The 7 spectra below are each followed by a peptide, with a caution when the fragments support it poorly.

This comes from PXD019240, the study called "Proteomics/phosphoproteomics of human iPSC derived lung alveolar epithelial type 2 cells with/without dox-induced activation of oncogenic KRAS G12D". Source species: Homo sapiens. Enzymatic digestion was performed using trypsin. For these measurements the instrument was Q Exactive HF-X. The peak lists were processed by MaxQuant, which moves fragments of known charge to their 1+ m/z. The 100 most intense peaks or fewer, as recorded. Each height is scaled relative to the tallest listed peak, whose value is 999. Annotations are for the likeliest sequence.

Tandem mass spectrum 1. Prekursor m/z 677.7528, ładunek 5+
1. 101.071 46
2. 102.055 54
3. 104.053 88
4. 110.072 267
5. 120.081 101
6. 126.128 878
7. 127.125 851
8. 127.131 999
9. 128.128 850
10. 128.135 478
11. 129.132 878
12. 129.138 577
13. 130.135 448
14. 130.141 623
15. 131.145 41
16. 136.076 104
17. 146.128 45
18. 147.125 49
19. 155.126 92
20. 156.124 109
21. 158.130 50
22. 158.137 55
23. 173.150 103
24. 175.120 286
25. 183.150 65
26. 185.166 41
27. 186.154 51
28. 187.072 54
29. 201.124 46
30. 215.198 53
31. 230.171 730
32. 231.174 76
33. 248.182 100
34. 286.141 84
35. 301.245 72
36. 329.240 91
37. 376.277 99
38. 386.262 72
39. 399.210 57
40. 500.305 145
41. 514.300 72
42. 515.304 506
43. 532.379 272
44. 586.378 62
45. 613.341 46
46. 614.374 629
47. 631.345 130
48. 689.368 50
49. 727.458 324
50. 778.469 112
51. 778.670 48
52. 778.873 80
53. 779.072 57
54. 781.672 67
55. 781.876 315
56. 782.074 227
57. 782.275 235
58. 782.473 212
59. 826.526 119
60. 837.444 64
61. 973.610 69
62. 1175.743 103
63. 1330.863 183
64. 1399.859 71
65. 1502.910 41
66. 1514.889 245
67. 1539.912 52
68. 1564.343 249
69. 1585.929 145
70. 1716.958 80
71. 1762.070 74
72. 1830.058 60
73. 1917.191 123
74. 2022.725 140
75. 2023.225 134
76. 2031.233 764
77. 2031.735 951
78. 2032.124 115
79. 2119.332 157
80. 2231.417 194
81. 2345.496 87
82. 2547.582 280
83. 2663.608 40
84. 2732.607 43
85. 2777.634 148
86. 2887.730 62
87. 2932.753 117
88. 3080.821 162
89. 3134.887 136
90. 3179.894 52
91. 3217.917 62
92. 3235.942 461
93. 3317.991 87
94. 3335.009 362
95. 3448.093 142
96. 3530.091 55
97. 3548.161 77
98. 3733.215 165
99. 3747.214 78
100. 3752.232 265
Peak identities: 175.12 y1 +R, 399.21 y3 +SH, 613.34 y5 +TI, 500.31 b3 +[TMT6plex]-NVG, 631.35 b4 +M, 102.06 E immonium, 104.05 M immonium, 110.07 H immonium, 230.17 cleaved tag, 126.13 reporter ion, 127.13 reporter ion, 127.13 reporter ion, 128.13 reporter ion, 128.14 reporter ion, 129.13 reporter ion, 129.14 reporter ion, 130.14 reporter ion, 130.14 reporter ion, 131.15 reporter ion, 231.17 cleaved tag isotope
Putative peptide: [TMT6plex]-NVGMPIAMLLHTDGAHERPGGDATVTISHR isolated at M+2
Certainty: 0.60
Other possibilities: -

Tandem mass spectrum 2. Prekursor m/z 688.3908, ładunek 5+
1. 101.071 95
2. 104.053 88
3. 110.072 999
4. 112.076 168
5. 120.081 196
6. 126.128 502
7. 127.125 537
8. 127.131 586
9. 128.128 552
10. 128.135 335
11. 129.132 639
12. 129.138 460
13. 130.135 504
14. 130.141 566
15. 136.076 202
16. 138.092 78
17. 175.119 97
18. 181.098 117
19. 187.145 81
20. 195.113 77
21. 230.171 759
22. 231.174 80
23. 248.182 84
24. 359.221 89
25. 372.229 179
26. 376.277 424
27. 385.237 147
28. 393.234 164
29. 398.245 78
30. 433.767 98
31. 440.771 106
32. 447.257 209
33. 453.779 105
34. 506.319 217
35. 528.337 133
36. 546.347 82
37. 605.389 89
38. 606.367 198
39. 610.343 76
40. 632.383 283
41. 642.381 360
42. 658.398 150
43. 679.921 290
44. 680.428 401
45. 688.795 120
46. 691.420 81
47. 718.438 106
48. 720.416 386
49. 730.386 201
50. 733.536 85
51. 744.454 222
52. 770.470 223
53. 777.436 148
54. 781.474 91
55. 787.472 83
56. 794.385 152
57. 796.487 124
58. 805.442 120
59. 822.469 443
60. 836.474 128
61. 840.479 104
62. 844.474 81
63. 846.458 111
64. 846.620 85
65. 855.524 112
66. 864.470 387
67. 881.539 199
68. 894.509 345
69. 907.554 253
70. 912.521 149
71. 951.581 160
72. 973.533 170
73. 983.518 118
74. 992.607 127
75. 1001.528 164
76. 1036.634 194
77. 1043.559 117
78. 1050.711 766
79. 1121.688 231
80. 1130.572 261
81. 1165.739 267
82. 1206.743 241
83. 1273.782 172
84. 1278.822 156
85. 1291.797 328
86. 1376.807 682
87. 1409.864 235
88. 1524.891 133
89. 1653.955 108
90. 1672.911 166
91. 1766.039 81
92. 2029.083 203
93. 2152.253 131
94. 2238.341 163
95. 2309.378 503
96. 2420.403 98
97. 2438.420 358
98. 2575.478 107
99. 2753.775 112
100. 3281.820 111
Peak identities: 376.28 y1 +K[TMT6plex], 733.54 y2 +K[TMT6plex], 846.62 y3 +I, 1050.71 y5 +GF, 1165.74 y6 +D, 1278.82 y7 +L, 1409.86 y8 +M, 1524.89 y9 +D, 1766.04 y11 +LQ, 393.23 b1 +[TMT6plex]-Y, 506.32 b2 +I, 605.39 b3 +V, 720.42 b4 +N[Deamidated], 777.44 b5 +G, 864.47 b6 +S, 1001.53 b7 +H, 1130.57 b8 +E, 1672.91 b11 +ANK[TMT6plex], 2029.08 b14 +LQD, 2420.40 y15-NH3, 846.46 b6-H2O, 983.52 b7-H2O, 836.47 a6, 973.53 a7, 101.07 Q immonium, 104.05 M immonium, 110.07 H immonium, 120.08 F immonium, 136.08 Y immonium, 230.17 cleaved tag, 126.13 reporter ion, 127.13 reporter ion, 127.13 reporter ion, 128.13 reporter ion, 128.14 reporter ion, 129.13 reporter ion, 129.14 reporter ion, 130.14 reporter ion, 130.14 reporter ion, 231.17 cleaved tag isotope
Putative peptide: [TMT6plex]-YIVN[Deamidated]GSHEANK[TMT6plex]LQDMLDGFIK[TMT6plex]K[TMT6plex]
Certainty: 0.98
Other possibilities: -
Mods: a TMT 6/10/11-plex tag on the N-terminus, deamidation on N4, a TMT 6/10/11-plex tag on K11, a TMT 6/10/11-plex tag on K21 and a TMT 6/10/11-plex tag on K22 | Bonds covered: 17 of 21 | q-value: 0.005 | Protein: Eukaryotic translation initiation factor 5 (EIF5, P55010) | Order not shown by the fragments: A9-K11, L12-Q13, G18-F19

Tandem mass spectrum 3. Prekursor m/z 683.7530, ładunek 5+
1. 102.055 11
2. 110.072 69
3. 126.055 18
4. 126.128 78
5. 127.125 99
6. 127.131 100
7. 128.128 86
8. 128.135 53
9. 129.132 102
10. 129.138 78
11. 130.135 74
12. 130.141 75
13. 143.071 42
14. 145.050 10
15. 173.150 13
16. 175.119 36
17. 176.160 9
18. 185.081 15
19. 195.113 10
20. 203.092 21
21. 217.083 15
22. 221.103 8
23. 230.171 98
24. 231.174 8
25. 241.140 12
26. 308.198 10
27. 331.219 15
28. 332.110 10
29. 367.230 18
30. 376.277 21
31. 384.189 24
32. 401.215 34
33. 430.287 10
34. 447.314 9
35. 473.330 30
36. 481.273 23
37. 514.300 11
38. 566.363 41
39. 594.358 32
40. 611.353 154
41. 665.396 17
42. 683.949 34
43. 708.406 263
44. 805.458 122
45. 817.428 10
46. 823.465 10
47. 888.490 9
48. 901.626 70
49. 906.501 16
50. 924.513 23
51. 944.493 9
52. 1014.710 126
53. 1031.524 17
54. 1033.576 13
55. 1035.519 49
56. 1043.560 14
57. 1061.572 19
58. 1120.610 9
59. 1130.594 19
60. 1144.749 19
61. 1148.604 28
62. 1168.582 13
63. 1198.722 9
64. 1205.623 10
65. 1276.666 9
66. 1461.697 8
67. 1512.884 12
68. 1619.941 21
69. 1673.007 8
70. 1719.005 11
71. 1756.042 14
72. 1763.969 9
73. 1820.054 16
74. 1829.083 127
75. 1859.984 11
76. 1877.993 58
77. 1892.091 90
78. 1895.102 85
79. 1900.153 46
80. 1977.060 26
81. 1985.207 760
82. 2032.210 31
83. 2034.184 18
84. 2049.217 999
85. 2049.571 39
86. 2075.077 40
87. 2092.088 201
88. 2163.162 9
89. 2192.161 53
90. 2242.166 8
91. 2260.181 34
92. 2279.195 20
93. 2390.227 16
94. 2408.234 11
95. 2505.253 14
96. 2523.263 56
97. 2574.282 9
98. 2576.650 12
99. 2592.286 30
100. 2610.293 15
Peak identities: 175.12 y1 +R, 401.22 y3 +PE, 514.30 y4 +L, 611.35 y5 +P, 708.41 y6 +P, 805.46 y7 +P, 367.23 b1 +[TMT6plex]-H, 481.27 b2 +N, 241.14 b2++, 594.36 b3 +I, 665.40 b4 +A, 823.47 b6 +GT, 924.51 b7 +T, 1061.57 b8 +H, 1148.60 b9 +S, 1205.62 b10 +G, 1276.67 b11 +A, 1877.99 b14 +EK[TMT6plex]D, 1977.06 b15 +V, 2092.09 b16 +D, 384.19 y3-NH3, 1168.58 y20-NH3++, 906.50 b7-H2O, 1043.56 b8-H2O, 1130.59 b9-H2O, 1859.98 b14-H2O, 2075.08 b16-NH3, 2260.18 b18-H2O, 2505.25 b20-NH3, 2592.29 b21-NH3, 566.36 a3, 1033.58 a8, 1120.61 a9, 308.20 int PPL, 332.11 int SED, 102.06 E immonium, 110.07 H immonium, 230.17 cleaved tag, 126.13 reporter ion, 127.13 reporter ion, 127.13 reporter ion, 128.13 reporter ion, 128.14 reporter ion, 129.13 reporter ion, 129.14 reporter ion, 130.14 reporter ion, 130.14 reporter ion, 231.17 cleaved tag isotope
Putative peptide: [TMT6plex]-HNIAGTTHSGAEK[TMT6plex]DVDVSEDSPPPLPER isolated at M+1
Certainty: 0.99
Other possibilities: -
Mods: a TMT 6/10/11-plex tag on the N-terminus and a TMT 6/10/11-plex tag on K13 | Bonds covered: 19 of 27 | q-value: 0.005 | Protein: Tyrosine-protein phosphatase non-receptor type 12 (PTPN12, Q05209) | Order not shown by the fragments: G5-T6, E12-D14, V17-S21, P26-E27

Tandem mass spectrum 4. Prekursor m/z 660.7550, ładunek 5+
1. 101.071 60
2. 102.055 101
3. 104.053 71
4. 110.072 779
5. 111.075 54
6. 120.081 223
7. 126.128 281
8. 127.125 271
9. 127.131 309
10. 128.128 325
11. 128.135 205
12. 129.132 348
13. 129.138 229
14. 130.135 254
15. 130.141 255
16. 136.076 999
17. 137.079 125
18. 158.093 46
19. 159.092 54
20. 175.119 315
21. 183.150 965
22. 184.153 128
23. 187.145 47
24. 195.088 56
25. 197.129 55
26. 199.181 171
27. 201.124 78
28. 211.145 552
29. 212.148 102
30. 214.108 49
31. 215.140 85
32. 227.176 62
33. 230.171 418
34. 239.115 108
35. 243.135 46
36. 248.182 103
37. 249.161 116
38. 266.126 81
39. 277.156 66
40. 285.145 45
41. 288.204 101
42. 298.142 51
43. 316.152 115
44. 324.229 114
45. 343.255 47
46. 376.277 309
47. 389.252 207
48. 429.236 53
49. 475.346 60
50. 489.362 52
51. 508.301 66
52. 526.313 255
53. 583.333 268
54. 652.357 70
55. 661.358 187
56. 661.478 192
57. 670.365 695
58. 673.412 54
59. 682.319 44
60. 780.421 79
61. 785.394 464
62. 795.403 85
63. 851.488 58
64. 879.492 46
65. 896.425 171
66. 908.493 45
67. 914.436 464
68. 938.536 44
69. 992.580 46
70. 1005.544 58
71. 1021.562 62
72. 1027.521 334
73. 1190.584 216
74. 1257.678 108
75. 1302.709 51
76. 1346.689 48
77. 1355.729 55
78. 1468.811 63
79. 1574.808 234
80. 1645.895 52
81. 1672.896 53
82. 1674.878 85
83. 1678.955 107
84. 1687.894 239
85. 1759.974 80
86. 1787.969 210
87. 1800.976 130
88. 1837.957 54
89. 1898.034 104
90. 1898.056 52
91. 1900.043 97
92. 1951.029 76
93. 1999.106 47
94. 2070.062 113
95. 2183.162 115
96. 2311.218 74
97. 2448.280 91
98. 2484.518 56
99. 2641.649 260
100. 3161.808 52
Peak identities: 175.12 y1 +R, 288.20 y2 +L, 389.25 y3 +T, 526.31 y4 +H, 583.33 y5 +G, 670.37 y6 +S, 785.39 y7 +D, 914.44 y8 +E, 1027.52 y9 +L, 1190.58 y10 +Y, 211.15 b2 +IP, 324.23 b3 +L, 158.09 y1-NH3, 508.30 y4-H2O, 652.36 y6-H2O, 896.43 y8-H2O, 183.15 a2, 187.15 int LT-CO, 195.09 int GH, 197.13 int LT-H2O, 199.18 int LL-CO, 201.12 int LS, 215.14 int LT, 227.18 int LL, 239.12 int TH, 243.14 int LE, 249.16 int YL-CO, 266.13 int HQ, 277.16 int YL, 298.14 int LSD-H2O, 316.15 int LSD, 429.24 int LLSD, 673.41 int ISK[TMT6plex]D, 101.07 Q immonium, 102.06 E immonium, 110.07 H immonium, 136.08 Y immonium, 230.17 cleaved tag, 126.13 reporter ion, 127.13 reporter ion, 127.13 reporter ion, 128.13 reporter ion, 128.14 reporter ion, 129.13 reporter ion, 129.14 reporter ion, 130.14 reporter ion, 130.14 reporter ion, 111.08 H immonium isotope, 137.08 Y immonium isotope, 184.15 a2 isotope, 212.15 b2 isotope
Putative peptide: IPLLSDLTHQISK[TMT6plex]DYGVYLEDSGHTLR
Certainty: 0.99
Other possibilities: -
Mods: a TMT 6/10/11-plex tag on K13 | Bonds covered: 12 of 26 | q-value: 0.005 | Protein: Peroxiredoxin-4 (PRDX4, Q13162) | Order not shown by the fragments: I1-P2, L4-V17

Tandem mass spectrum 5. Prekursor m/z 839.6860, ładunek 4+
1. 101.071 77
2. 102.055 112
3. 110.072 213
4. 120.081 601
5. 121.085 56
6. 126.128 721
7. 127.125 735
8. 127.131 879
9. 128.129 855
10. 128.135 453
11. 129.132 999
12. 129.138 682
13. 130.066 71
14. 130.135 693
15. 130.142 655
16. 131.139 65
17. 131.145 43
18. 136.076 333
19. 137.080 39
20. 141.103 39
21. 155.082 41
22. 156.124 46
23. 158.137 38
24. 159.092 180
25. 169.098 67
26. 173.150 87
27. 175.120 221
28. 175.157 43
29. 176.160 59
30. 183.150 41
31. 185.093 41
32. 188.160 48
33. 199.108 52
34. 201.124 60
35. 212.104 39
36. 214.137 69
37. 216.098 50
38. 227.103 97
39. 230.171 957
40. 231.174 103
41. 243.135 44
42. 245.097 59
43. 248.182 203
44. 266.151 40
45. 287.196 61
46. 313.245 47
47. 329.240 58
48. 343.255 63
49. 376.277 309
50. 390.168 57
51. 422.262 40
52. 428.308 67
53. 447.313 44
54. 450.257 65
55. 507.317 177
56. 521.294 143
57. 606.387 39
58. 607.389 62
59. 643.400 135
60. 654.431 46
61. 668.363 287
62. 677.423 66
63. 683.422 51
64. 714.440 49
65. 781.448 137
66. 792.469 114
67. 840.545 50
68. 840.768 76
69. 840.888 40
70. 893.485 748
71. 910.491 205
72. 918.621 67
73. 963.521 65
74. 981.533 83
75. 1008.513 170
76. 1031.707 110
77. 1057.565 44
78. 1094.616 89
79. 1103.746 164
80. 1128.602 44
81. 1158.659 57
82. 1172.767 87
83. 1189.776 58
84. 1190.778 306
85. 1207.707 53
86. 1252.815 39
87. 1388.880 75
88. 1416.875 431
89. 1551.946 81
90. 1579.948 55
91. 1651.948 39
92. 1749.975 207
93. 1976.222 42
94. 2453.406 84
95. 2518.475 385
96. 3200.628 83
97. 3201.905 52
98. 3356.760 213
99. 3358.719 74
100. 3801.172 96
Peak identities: 175.12 y1 +R, 893.49 y5, 1008.51 y6 +N[Deamidated], 1749.98 y11, 287.20 b1 +[TMT6plex]-G, 450.26 b2 +Y, 521.29 b3 +A, 668.36 b4 +F, 781.45 b5 +I, 910.49 b6 +E, 1057.57 b7 +F, 1128.60 b8 +A, 422.26 a2, 102.06 E immonium, 120.08 F immonium, 136.08 Y immonium, 230.17 cleaved tag, 126.13 reporter ion, 127.13 reporter ion, 127.13 reporter ion, 128.13 reporter ion, 128.14 reporter ion, 129.13 reporter ion, 129.14 reporter ion, 130.14 reporter ion, 130.14 reporter ion, 131.14 reporter ion, 131.15 reporter ion, 121.09 F immonium isotope, 137.08 Y immonium isotope, 231.17 cleaved tag isotope
Putative peptide: [TMT6plex]-GYAFIEFASFEDAK[TMT6plex]EALN[Deamidated]SC[Carbamidomethyl]NK[TMT6plex]R
Certainty: 0.99
Other possibilities: -
Mods: a TMT 6/10/11-plex tag on the N-terminus, a TMT 6/10/11-plex tag on K14, deamidation on N18, carbamidomethylation on C20 and a TMT 6/10/11-plex tag on K22 | Bonds covered: 12 of 22 | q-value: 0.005 | Protein: Nucleolin (NCL, P19338) | Order not shown by the fragments: S9-D12, A13-L17, S19-K22

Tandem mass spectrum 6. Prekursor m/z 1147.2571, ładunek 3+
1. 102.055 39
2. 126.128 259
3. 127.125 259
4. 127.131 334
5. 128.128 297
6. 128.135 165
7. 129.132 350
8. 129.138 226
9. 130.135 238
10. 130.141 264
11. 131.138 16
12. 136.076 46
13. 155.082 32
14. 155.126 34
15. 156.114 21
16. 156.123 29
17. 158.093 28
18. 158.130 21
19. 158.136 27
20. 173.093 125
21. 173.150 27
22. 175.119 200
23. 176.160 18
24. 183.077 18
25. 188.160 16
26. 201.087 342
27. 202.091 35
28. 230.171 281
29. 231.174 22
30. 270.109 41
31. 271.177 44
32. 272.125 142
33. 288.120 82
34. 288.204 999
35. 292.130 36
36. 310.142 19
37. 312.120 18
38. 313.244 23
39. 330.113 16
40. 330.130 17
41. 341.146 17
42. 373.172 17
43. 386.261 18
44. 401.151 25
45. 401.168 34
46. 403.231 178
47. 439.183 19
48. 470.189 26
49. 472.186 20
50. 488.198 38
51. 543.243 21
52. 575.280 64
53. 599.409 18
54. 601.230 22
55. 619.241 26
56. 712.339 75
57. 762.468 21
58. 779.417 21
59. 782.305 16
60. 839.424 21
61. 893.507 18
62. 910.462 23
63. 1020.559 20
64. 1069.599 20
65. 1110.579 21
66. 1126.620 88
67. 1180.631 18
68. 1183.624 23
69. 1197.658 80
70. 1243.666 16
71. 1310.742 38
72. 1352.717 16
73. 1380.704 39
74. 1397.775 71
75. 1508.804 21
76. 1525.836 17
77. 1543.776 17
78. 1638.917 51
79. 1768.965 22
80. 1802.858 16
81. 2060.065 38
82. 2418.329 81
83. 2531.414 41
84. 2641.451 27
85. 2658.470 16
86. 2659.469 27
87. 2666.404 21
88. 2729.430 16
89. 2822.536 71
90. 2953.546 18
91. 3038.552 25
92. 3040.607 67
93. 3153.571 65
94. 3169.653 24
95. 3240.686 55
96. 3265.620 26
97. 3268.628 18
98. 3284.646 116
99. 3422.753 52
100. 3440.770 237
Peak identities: 175.12 y1 +R, 288.20 y2 +L, 403.23 y3 +D, 575.28 y5 +GD, 712.34 y6 +H, 1069.60 y7 +K[TMT6plex], 1126.62 y8 +G, 1197.66 y9 +A, 1310.74 y10 +L, 1397.78 y11 +S, 1525.84 y12 +Q, 1638.92 y13 +L, 2060.07 y16 +YEE, 2658.47 y19 +QIK[TMT6plex], 201.09 b2 +AE, 272.13 b3 +A, 401.17 b4 +E, 488.20 b5 +S, 619.24 b6 +M, 782.31 b7 +Y, 1380.70 b10 +QIK[TMT6plex], 1543.78 b11 +Y, 158.09 y1-NH3, 271.18 y2-NH3, 1180.63 y9-NH3, 1508.80 y12-NH3, 2641.45 y19-NH3, 183.08 b2-H2O, 470.19 b5-H2O, 601.23 b6-H2O, 173.09 a2, 373.17 a4, 1352.72 a10, 270.11 int AES-H2O, 288.12 int AES, 292.13 int YQ, 312.12 int EAE-H2O, 330.13 int EAE, 599.41 int QIK[TMT6plex], 762.47 int YQIK[TMT6plex], 779.42 int K[TMT6plex]YEE, 102.06 E immonium, 136.08 Y immonium, 230.17 cleaved tag, 126.13 reporter ion, 127.13 reporter ion, 127.13 reporter ion, 128.13 reporter ion, 128.14 reporter ion, 129.13 reporter ion, 129.14 reporter ion, 130.14 reporter ion, 130.14 reporter ion, 131.14 reporter ion, 202.09 b2 isotope, 231.17 cleaved tag isotope, 2659.47 y19 isotope
Putative peptide: AEAESMYQIK[TMT6plex]YEELQSLAGK[TMT6plex]HGDDLR
Certainty: 0.99
Other possibilities: -
Mods: a TMT 6/10/11-plex tag on K10 and a TMT 6/10/11-plex tag on K20 | Bonds covered: 20 of 25 | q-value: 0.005 | Protein: Keratin, type II cytoskeletal 8 (KRT8, P05787) | Order not shown by the fragments: A1-E2, Q8-K10, G22-D23

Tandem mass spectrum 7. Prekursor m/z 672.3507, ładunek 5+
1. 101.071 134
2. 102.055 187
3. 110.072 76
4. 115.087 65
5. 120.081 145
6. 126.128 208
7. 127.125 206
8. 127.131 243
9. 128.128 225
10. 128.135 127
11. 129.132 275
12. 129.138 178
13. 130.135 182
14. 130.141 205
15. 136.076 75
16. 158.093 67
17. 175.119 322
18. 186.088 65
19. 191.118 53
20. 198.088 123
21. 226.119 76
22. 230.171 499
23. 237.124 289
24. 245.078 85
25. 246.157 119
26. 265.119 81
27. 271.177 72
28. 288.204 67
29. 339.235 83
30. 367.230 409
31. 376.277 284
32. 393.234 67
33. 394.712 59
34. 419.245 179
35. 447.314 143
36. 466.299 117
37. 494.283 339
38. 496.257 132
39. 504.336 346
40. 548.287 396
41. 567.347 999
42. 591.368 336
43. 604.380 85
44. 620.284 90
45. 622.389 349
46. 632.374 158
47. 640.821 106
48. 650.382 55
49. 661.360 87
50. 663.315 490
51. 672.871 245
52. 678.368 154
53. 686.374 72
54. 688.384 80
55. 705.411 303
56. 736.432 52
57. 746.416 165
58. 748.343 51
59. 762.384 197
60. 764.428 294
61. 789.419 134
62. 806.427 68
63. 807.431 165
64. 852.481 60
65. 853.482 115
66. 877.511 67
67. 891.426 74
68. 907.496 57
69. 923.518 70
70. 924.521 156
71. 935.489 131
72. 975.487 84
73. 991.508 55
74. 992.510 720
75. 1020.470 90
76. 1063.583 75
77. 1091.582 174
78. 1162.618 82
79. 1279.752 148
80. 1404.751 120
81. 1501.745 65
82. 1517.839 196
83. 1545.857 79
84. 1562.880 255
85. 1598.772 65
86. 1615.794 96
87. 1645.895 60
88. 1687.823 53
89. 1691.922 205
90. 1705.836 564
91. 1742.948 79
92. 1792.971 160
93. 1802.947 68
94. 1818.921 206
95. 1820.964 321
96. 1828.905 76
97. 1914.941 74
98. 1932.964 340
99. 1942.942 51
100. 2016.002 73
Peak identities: 175.12 y1 +R, 246.16 y2 +A, 620.28 y5 +NME, 748.34 y6 +Q, 1404.75 y10, 1517.84 y11 +L, 1645.90 y12 +Q, 1742.95 y13 +P, 265.12 b2 +TY, 1501.75 b11, 1615.79 b12 +N, 158.09 y1-NH3, 1598.77 b12-NH3, 237.12 a2, 101.07 Q immonium, 102.06 E immonium, 110.07 H immonium, 136.08 Y immonium, 230.17 cleaved tag, 126.13 reporter ion, 127.13 reporter ion, 127.13 reporter ion, 128.13 reporter ion, 128.14 reporter ion, 129.13 reporter ion, 129.14 reporter ion, 130.14 reporter ion, 130.14 reporter ion
Putative peptide: TYEEGLK[TMT6plex]HEANNPQLK[TMT6plex]EGLQNMEAR
Certainty: 0.90
Other possibilities: -
Mods: a TMT 6/10/11-plex tag on K7 and a TMT 6/10/11-plex tag on K16 | Bonds covered: 10 of 24 | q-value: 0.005 | Protein: Stress-induced-phosphoprotein 1 (STIP1, P31948) | Order not shown by the fragments: T1-Y2, E3-N11, K16-L19, N21-E23